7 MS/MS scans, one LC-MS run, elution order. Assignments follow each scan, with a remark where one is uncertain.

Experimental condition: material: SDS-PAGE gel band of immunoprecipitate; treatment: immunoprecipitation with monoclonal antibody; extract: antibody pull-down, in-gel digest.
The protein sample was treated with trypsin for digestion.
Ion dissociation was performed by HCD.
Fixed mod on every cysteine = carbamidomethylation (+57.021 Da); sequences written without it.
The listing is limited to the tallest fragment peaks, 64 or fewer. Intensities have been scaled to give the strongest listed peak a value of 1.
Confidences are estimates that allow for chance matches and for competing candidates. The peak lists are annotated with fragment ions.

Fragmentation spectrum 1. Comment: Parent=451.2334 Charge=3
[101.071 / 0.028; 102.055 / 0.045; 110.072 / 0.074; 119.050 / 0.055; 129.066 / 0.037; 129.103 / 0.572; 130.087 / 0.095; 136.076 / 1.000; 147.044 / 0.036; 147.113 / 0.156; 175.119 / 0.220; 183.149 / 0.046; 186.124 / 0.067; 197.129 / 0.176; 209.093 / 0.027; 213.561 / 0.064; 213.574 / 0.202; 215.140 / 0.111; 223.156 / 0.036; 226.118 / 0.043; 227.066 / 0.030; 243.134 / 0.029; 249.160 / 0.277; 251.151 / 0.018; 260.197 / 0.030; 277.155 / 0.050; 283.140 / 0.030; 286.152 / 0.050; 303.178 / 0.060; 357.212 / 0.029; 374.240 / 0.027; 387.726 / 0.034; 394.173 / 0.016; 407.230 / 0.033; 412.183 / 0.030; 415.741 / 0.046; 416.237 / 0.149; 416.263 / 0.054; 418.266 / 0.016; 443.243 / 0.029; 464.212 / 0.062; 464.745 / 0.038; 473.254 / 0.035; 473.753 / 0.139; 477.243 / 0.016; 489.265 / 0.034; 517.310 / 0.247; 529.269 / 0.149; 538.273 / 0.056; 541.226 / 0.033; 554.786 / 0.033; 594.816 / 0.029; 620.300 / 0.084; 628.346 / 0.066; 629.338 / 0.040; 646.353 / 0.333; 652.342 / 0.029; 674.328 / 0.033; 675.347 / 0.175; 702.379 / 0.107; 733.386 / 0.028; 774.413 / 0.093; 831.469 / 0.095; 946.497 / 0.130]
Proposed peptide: unknown

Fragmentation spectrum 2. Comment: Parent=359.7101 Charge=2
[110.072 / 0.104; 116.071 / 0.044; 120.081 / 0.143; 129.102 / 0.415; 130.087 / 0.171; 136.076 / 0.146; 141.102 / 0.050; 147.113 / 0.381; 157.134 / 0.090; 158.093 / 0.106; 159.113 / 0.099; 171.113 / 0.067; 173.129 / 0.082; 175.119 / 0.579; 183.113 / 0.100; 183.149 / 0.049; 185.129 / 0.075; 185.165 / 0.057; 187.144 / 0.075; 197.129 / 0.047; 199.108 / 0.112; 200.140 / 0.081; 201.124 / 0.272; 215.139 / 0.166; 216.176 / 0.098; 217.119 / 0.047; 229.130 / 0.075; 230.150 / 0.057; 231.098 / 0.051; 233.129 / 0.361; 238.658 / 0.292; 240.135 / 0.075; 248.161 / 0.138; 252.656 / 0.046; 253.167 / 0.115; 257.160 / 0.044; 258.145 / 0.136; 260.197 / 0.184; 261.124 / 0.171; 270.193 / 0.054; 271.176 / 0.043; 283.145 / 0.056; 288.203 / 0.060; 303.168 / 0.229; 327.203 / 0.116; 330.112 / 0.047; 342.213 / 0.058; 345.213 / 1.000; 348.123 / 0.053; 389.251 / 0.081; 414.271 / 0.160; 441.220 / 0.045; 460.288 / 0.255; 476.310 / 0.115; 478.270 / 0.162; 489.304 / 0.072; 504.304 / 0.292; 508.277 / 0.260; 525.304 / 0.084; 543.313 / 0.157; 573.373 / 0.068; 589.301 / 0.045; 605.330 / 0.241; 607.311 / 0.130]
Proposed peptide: no peptide assigned

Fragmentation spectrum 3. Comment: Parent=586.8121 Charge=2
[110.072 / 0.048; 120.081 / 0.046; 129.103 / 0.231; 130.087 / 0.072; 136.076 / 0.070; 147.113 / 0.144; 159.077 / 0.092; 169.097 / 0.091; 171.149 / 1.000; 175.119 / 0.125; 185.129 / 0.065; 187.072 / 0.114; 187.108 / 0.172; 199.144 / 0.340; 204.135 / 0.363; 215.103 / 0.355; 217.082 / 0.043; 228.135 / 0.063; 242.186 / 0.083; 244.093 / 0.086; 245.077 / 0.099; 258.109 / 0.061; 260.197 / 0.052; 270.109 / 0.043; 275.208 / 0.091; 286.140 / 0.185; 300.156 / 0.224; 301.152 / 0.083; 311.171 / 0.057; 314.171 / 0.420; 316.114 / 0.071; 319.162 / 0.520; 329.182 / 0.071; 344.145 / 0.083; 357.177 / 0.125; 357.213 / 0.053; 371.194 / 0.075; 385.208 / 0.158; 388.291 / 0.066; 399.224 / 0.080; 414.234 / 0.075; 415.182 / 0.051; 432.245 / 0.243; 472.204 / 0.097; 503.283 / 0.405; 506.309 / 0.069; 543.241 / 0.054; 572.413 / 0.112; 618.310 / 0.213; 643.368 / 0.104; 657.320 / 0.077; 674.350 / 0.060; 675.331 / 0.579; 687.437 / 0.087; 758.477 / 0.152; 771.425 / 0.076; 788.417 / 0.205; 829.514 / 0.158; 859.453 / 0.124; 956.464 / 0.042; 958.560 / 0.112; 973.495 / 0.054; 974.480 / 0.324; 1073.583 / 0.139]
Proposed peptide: no peptide assigned

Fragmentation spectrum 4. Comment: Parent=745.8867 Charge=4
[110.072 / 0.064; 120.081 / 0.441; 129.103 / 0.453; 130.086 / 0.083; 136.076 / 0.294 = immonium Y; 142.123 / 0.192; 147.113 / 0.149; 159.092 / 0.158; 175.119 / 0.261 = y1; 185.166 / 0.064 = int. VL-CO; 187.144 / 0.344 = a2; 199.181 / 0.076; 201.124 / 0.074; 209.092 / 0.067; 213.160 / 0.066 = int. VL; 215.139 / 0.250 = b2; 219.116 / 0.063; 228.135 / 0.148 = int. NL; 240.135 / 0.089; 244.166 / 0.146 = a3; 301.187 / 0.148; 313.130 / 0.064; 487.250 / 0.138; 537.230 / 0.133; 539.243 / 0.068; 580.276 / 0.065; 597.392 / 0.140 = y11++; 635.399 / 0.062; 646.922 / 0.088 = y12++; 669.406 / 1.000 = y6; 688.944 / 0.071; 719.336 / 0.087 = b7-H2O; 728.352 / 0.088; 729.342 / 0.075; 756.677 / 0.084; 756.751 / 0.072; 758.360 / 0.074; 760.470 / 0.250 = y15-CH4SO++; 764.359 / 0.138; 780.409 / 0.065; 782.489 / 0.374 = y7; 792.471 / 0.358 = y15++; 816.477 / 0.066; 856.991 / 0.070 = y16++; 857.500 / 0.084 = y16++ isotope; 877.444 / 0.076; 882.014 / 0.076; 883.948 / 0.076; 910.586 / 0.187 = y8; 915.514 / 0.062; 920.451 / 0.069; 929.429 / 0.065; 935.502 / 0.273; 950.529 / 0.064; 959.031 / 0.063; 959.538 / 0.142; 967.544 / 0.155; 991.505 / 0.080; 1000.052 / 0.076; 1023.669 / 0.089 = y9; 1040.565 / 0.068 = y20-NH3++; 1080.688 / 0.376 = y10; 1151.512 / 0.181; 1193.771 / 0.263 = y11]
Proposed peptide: LTGSYNTM[Oxidation]VGNNEGSM[Oxidation]VLGLKLPNLLGR (strong)

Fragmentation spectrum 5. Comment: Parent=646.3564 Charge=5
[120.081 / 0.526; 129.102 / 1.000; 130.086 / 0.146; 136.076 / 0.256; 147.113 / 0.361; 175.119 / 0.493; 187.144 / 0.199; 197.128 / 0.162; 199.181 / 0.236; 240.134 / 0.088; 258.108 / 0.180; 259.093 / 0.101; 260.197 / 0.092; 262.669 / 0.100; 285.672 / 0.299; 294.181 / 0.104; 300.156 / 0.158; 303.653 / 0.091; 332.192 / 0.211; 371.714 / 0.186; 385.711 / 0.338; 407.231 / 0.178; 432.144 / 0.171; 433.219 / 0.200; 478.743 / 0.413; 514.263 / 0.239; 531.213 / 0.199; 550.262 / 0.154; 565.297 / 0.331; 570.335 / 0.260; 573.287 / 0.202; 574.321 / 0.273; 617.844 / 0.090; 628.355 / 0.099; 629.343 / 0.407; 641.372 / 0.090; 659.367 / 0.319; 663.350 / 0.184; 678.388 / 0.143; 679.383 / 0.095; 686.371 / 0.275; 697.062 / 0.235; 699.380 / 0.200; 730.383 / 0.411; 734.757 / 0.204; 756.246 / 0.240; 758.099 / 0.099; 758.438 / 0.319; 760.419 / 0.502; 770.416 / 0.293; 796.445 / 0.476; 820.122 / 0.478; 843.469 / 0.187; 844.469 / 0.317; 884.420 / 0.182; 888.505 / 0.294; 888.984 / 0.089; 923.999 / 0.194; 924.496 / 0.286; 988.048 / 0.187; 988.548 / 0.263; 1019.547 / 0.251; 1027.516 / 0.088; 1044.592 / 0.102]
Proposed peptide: not identified

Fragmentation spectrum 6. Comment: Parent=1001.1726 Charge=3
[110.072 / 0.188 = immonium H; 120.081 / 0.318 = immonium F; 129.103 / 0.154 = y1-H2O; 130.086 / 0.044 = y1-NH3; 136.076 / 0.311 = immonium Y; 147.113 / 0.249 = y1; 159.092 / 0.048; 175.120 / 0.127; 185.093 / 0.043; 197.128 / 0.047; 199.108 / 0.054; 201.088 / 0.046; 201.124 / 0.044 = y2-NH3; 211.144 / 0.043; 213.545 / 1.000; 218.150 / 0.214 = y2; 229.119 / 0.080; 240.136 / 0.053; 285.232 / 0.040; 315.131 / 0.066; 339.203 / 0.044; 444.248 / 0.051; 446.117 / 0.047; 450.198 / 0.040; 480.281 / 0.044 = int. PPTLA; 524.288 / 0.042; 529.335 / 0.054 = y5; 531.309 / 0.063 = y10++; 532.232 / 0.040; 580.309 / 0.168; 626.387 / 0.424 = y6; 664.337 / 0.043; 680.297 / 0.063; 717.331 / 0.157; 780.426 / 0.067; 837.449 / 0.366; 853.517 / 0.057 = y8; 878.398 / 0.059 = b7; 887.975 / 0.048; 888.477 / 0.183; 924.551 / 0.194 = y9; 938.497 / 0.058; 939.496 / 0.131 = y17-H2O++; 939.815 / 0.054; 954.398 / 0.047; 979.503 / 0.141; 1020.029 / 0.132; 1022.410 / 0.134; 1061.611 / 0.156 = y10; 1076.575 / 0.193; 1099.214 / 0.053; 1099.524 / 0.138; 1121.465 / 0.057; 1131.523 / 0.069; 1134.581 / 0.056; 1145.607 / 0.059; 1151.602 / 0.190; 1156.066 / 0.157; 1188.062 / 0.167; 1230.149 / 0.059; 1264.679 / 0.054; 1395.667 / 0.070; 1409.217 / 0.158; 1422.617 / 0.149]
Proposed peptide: QRPMFMSEVVQAYEMLHANLPPTLAK (strong)

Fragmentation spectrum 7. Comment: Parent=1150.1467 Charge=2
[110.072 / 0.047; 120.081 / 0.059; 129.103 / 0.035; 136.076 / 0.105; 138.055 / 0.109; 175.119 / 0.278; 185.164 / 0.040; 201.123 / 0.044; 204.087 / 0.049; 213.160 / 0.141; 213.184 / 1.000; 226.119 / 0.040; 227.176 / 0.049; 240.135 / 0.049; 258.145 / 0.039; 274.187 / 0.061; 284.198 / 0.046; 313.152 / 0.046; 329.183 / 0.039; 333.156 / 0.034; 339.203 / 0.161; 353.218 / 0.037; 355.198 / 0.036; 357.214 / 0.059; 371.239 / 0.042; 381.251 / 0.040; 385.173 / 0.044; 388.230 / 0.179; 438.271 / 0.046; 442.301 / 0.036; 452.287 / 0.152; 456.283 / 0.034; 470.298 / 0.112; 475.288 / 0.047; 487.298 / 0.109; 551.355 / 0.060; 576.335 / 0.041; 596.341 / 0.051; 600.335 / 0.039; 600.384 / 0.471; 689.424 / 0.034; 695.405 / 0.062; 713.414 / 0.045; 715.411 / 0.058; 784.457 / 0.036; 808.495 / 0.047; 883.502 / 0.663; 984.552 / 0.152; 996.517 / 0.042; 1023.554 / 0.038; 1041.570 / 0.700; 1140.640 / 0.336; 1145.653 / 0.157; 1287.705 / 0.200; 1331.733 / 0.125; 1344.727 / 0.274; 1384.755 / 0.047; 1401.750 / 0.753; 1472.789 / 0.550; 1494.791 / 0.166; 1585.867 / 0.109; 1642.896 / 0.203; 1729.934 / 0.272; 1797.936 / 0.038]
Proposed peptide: none found